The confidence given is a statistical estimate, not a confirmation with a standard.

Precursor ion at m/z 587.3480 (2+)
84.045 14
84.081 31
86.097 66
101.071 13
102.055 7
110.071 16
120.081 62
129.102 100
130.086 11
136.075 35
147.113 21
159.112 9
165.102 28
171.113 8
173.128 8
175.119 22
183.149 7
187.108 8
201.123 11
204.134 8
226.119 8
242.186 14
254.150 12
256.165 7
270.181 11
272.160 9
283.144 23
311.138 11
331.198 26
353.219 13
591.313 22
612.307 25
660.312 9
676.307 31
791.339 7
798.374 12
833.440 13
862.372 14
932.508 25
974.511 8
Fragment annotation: 147.113 = y1, 331.198 = y3, 591.313 = y5, 833.440 = y7, 932.508 = y8, 242.186 = b2, 129.102 = y1-H2O, 130.086 = y1-NH3, 84.045 = immonium E-H2O, 84.081 = immonium K-NH3, 86.097 = immonium L/I, 102.055 = immonium E, 136.075 = immonium Y
Candidate: LKVLEPYPSK, 99%
Modified residues: none | Calculated mass: 1172.6805 Da | Precursor mass error: +0.8 ppm | Backbone bonds with an ion: 5 of 9 | Protein: Leucine--tRNA ligase, cytoplasmic (LARS1, Q9P2J5) | Residues: 269-278 | Measured neutral mass: 1172.681 Da | Order not fixed by the main ion series: L1-K2, L4-E5, P6-Y7, P8-S9

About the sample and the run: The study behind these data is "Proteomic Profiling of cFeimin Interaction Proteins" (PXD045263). The origin of the sample is Homo sapiens. The study searches for proteins that bind cFeimin in human skeletal muscle cells. Flag-tagged cFeimin was overexpressed by adenoviral infection in HSkMC cells, pulled down with anti-Flag beads after 48 h of differentiation, and two SDS-PAGE gel regions were analysed by mass spectrometry. Recorded for this sample: strain: HSkMC; material: skeletal muscle cells; genotype: overexpression of Flag-tagged cFeimin; treatment: adenoviral infection; bait Flag-cFeimin; time: 48 h differentiation; extract: anti-Flag (DYKDDDK) agarose pull-down; fraction: gel region 75-150 kDa. Enzymatic digestion was performed using trypsin. Fragment spectra were generated by HCD and measured on Orbitrap Fusion.